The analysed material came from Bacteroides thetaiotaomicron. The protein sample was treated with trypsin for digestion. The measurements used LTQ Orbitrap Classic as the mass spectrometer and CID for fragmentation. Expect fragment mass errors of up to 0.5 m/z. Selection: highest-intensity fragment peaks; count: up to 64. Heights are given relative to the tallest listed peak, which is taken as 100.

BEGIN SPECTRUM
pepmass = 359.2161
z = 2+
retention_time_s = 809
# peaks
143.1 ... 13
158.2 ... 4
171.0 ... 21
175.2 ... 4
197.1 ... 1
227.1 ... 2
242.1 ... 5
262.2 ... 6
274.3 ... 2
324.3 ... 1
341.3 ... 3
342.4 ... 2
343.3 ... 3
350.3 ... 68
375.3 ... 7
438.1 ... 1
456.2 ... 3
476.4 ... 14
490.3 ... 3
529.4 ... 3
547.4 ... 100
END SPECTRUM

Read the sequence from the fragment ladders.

Charge 2+ and m/z 359.2161 put the neutral mass of the precursor at 716.418 Da.

Starting from water plus a proton (19.018), the y series reads from the C-terminus:
y1 175.2: +156.2 = R
y2 262.2: +87.0 = S
y3 375.3: +113.1 = L/I
y4 476.4: +101.1 = T
y5 547.4: +71.0 = A
How far from the last y ion to MH+? 170.0 = a gap (could be A + V, or G + L/I, in either order)

For the b series, read from the N-terminus and start from a proton (1.007):
b2 171.0: +170.0 = a gap (could be A + V, or G + L/I, in either order)
b3 242.1: +71.1 = A
b4 343.3: +101.2 = T
b5 456.2: +112.9 = L/I
From the last b ion to the whole peptide (MH+ - H2O): 243.2 = a gap (could be D + K/Q, or E + N, or G + W, or R + S, in either order)

Sequence with mass gaps: <170.0>ATLSR. L stands for leucine or isoleucine, which have the same mass.

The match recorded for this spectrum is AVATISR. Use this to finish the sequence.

- AV: calculated 170.106, observed 170.0
The whole peptide comes to 716.418 Da, against 716.418 measured.

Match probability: 99%
Ions assigned:
143.1,a2
158.2,y1-NH3
171.0,b2
175.2,y1
242.1,b3
262.2,y2
343.3,b4
350.3,prec-H2O^2+
375.3,y3
456.2,b5
476.4,y4
529.4,y5-H2O
547.4,y5